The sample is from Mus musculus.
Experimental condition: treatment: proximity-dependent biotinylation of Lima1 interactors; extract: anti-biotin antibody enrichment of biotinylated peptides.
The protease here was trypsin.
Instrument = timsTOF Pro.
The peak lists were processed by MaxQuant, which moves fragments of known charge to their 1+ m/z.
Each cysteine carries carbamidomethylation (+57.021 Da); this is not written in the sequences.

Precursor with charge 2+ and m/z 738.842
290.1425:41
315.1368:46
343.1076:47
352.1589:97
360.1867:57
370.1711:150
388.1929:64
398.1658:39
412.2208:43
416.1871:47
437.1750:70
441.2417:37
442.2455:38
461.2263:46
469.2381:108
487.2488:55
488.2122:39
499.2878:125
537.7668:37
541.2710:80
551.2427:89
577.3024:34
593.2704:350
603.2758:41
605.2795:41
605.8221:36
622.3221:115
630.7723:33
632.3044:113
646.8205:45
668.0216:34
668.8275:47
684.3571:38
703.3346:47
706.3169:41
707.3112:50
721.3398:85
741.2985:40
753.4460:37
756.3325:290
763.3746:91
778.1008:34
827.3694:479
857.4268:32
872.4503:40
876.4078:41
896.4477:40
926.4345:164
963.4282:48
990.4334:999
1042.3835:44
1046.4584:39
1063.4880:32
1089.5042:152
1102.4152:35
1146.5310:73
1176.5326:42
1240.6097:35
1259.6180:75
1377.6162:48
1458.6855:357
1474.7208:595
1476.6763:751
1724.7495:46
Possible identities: {"VGSGSVYAYGVM(ox)DR": "99%"}
Modified residues: oxidation on M12; Intensity explained: 56%; Cleavages seen: 9 of 13; Protein match: Proteasome subunit beta type-5 (Psmb5, O55234); Position in protein: 187-200; Peptide ends: one end was not made by the enzyme; Order not shown by the fragments: G2-G4, G10-V11, D13-R14
Assigned peaks: y2 290.1425 | b5-H2O 370.1711 | y3 437.1750 | b6-H2O 469.2381 | b6 487.2488 | y5 593.2704 | b7-H2O 632.3044 | b8-H2O 703.3346 | b8 721.3398 | y6 756.3325 | y7-CH4SO 763.3746 | y7 827.3694 | y8-CH4SO 926.4345 | y8 990.4334 | y9 1089.5042 | y10 1176.5326 | y13 1377.6162 | p 1476.6763